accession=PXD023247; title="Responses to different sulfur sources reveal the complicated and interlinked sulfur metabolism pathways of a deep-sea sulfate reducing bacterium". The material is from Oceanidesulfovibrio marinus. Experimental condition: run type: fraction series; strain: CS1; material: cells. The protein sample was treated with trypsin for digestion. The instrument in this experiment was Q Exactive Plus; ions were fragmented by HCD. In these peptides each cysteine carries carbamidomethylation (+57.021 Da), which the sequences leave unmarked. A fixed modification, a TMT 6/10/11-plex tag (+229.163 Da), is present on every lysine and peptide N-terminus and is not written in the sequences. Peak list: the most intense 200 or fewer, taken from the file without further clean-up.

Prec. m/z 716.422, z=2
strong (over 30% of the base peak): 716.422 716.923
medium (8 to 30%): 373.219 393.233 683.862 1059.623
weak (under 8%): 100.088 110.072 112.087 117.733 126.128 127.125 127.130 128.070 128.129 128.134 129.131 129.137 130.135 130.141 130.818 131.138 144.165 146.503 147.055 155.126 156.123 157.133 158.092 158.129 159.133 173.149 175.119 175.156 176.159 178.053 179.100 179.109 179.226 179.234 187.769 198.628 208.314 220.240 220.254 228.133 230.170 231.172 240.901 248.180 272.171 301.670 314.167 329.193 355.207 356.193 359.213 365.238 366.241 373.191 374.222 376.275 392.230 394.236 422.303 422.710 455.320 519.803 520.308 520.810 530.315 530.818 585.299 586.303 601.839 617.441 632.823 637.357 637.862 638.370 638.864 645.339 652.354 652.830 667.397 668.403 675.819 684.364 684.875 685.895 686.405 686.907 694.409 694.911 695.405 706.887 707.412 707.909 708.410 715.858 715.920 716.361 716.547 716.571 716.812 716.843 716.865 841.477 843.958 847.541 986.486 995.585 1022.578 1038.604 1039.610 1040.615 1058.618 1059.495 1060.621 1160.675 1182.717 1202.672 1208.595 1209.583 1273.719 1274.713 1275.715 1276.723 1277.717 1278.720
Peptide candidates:
- YPKPDTPR (highly likely, 95%)
Monoisotopic mass: 1430.8287 Da; Intensity explained: 60%; Backbone bonds with an ion: 5 of 7; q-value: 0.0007; From protein: Histidinol-phosphate aminotransferase (hisC, A0ABX6NED2); Location: 72-79; Precursor neutral mass: 1430.829 Da
Ions assigned:
imm(R-NH3)	112.087
reporter	126.128
reporter	127.125
reporter	127.130
reporter	128.129
reporter	128.134
reporter	129.131
reporter	129.137
reporter	130.135
reporter	130.141
reporter	131.138
y1-NH3	158.092
y1	175.119
intact tag	230.170
intact tag isotope	231.172
y2	272.171
y3-H2O	355.207
y3-NH3	356.193
a1	365.238
a1 isotope	366.241
y3	373.219
y3 isotope	374.222
b1	393.233
b1 isotope	394.236
int PK	455.320
y7 2+	520.308
y7 2+ isotope	520.810
b5 2+	530.315
b5 2+ isotope	530.818
y5	585.299
y5 isotope	586.303
int PKPD	667.397
int PKPD isotope	668.403
precursor-H2O 2+	707.412
precursor-NH3 2+	707.909
precursor-NH3 2+ isotope	708.410
precursor 2+	716.422
b3	847.541
y7-NH3	1022.578
y7	1039.610
y7 isotope	1040.615
b5	1059.623
b5 isotope	1060.621
b6	1160.675